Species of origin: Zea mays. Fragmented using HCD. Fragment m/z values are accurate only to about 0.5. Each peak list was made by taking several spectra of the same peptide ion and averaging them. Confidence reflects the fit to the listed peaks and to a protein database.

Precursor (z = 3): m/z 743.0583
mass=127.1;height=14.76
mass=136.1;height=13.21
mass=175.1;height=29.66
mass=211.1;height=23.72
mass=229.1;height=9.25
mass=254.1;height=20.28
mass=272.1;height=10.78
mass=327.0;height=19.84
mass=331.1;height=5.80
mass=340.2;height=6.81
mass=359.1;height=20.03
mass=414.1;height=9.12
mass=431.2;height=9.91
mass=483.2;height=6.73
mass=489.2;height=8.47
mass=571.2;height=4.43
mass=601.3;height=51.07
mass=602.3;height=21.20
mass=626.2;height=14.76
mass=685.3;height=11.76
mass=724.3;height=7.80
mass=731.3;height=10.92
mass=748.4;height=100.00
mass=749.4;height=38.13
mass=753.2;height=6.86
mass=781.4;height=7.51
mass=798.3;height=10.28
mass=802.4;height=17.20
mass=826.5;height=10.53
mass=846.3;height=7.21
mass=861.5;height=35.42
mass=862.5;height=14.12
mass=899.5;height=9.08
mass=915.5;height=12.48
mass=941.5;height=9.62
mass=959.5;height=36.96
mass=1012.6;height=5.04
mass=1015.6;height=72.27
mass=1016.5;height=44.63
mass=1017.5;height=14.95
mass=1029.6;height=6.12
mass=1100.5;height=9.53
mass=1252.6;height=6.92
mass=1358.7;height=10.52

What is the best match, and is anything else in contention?
#1 ASLSPDNLADDLGPLFEAILR: secure, 99%

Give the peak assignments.
175.1 is y1 | 254.1 is b3-H2O | 272.1 is b3 | 331.1 is a4 | 359.1 is b4 | 431.2 is y7++ | 571.2 is b6 | 601.3 is y5 | 602.3 is y5 isotope | 626.2 is b13-H2O++ | 685.3 is b7 | 731.3 is y6-NH3 or b15-H2O++ | 748.4 is y6 | 749.4 is y6 isotope | 781.4 is b8-NH3 | 798.3 is b8 | 861.5 is y7 | 862.5 is y7 isotope | 941.5 is y8-NH3 | 1015.6 is y9 | 1016.5 is y9 isotope | 1252.6 is b13-NH3 | 1358.7 is y12

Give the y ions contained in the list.
y1, y5, y6, y7, y9 and y12.

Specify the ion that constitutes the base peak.
Peak m/z 748.4 -> y6: the last 6 residues (FEAILR), charge 1+.

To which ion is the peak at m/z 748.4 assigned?
Assignment for m/z 748.4: y6, i.e. the last 6 residues (FEAILR), charge 1+.

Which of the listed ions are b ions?
b3, b4, b6, b7 and b8.